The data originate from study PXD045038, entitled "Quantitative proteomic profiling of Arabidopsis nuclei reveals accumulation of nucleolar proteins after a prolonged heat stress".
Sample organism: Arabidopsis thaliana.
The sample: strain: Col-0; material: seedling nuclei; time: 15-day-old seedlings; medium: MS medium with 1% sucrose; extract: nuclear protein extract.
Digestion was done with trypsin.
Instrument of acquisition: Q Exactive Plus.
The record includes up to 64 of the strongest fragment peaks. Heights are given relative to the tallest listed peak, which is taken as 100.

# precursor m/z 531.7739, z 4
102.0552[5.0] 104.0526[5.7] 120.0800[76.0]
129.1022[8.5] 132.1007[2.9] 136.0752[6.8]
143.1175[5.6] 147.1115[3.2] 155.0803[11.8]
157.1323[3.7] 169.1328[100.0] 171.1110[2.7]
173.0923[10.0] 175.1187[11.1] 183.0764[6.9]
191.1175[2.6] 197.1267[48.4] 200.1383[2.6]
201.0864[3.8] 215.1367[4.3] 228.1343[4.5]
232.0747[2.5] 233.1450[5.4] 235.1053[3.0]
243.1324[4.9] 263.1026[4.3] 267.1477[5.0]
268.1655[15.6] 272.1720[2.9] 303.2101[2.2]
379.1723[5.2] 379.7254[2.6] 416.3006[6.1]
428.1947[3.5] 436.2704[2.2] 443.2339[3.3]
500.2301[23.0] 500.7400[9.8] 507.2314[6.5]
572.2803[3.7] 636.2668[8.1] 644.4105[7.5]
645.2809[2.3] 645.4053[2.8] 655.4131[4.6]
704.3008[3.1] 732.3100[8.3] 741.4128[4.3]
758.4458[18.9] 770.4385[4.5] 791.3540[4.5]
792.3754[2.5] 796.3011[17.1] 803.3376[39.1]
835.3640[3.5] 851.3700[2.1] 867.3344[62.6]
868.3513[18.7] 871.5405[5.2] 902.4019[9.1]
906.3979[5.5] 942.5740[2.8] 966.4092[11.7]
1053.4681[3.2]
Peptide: EAFDFRPGMMAINLDLKR, very likely, 90%
Modified residues: none; Calculated mass: 2123.0656 Da; Mass error: +0.4 ppm; Share of listed intensity explained: 26%; Bond coverage: 8 of 17; Neutral mass: 2123.066 Da
Fragment assignments:
| m/z | ion |
|---|---|
| 175.1187 | y1 |
| 303.2101 | y2 |
| 416.3006 | y3 |
| 644.4105 | y5 |
| 758.4458 | y6 |
| 379.7254 | y6²⁺ |
| 871.5405 | y7 |
| 436.2704 | y7²⁺ |
| 942.5740 | y8 |
| 201.0864 | b2 |
| 200.1383 | y3-NH3²⁺ |
| 741.4128 | y6-NH3 |
| 183.0764 | b2-H2O |
| 902.4019 | b8-H2O |
| 102.0552 | a1 |
| 173.0923 | a2 |
| 104.0526 | M immonium |
| 120.0800 | F immonium |